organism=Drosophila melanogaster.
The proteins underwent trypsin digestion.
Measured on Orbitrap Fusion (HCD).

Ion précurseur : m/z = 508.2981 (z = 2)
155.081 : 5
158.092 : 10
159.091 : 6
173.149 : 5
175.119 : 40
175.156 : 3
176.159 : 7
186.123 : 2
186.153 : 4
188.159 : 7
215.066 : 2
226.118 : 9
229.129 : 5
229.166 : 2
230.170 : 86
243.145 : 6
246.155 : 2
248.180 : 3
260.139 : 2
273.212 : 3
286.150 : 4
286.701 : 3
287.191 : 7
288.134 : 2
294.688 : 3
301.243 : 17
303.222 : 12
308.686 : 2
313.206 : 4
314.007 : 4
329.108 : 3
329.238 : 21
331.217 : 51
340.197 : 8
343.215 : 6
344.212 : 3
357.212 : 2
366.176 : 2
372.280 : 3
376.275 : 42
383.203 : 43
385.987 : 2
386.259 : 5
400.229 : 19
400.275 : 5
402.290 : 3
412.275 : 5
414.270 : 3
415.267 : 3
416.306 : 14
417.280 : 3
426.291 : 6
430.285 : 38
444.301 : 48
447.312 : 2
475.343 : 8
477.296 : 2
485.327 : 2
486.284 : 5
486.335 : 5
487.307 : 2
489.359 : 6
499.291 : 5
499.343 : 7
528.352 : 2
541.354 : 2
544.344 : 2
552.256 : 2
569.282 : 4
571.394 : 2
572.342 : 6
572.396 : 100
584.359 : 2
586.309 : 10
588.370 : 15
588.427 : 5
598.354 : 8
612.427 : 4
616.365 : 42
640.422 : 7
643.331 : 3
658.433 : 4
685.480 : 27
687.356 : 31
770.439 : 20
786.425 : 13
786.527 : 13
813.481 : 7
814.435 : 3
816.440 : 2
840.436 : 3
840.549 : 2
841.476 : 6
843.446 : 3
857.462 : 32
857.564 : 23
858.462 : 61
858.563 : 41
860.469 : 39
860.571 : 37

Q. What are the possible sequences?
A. (+229.16)-VTWPGAR (95%)

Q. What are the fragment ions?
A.
y1-NH3	158.092
immonium W	159.091
y1	175.119
int(PGA)	226.118
y2-NH3	229.129
whole tag	230.170
y2	246.155
y3-NH3	286.150
a1	301.243
b1	329.238
y4-NH3	383.203
y4	400.229
a2	402.290
b2-H2O	412.275
b2	430.285
precursor-H2O(2+)	499.291
y5-NH3	569.282
y5	586.309
a3	588.370
b3-H2O	598.354
b3	616.365
y6	687.356
b5	770.439
a6	813.481
b6	841.476

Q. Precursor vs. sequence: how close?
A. Theoretical m/z 508.2980; mass error +0.3 ppm.

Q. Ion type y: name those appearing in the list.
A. y1, y2, y4, y5 and y6.